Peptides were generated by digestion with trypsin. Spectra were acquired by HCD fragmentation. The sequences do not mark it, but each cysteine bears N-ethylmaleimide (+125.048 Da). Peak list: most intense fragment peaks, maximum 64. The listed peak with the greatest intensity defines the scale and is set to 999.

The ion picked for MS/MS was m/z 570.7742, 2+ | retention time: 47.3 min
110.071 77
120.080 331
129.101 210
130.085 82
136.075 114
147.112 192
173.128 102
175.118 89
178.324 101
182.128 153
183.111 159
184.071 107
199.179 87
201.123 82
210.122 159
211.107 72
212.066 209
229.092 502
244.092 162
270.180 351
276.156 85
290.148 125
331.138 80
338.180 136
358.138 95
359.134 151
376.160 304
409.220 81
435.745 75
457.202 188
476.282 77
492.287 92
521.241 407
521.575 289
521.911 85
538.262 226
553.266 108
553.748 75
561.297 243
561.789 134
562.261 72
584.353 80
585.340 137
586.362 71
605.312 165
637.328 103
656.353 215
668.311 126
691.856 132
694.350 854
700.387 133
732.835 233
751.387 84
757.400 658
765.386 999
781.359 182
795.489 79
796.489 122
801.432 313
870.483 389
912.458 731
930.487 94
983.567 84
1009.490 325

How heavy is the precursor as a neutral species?
Take the m/z, subtract 1.00728, multiply what remains by 2, and you get 1139.534 Da.

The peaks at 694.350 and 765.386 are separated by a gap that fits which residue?
The spacing comes out at 71.036. That corresponds to alanine (A), residue mass 71.037.

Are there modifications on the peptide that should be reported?
No, none to report.

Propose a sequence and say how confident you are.
NNFAGVESFR, 0.99

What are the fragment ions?
F immonium (120.080), y1 (175.118), b2-NH3 (212.066), b2 (229.092), b3-NH3 (359.134), b3 (376.160), y3 (409.220), y4-NH3 (521.241), y4 (538.262), parent-NH3++ (562.261), y5 (637.328), y6 (694.350), y7 (765.386), y8 (912.458)
Probable co-eluting peptide: GVIITAAVMHK, charge 2, m/z 570.33; its peaks: y1 (147.112), b3 (270.180), y6 (656.353), y7 (757.400), y8 (870.483), y9 (983.567)